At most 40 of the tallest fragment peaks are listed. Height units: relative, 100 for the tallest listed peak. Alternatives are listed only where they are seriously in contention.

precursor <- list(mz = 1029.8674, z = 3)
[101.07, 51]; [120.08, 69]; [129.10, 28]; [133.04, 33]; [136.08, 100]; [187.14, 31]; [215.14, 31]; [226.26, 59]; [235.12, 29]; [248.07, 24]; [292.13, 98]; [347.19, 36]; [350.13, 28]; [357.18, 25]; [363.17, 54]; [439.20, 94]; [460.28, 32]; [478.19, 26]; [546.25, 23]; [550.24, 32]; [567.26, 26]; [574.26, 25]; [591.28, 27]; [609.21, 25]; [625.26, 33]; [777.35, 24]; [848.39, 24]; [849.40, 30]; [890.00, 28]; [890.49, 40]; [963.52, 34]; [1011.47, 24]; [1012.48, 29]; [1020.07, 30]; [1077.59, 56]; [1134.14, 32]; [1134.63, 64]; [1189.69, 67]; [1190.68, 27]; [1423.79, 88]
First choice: ITSC[+57.0215]MEVLDLFLNQPHPVLSSFVLAEK
How sure: highly likely
Molecular formula: C140H223N33O41S2; Theoretical neutral mass: 3086.5821 Da; Matched intensity: 39%; Observed mass: 3086.580 Da; Order taken from the database: I1-T2, S3-V7, L12-Q14, P15-H16, P17-V23, A25-K27
Identified fragments: imm(Q) (101.07), imm(F) (120.08), y1-H2O (129.10), imm(C(cam)) (133.04), a2 (187.14), b2 (215.14), y3 (347.19), y4 (460.28), y16 2+ (890.00), y17 2+ (963.52), y18 2+ (1020.07), y19 2+ (1077.59), y20 2+ (1134.14), y11 (1189.69), y13 (1423.79)

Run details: The protease used was trypsin. The experiment used Orbitrap Exploris 480 as its mass spectrometer.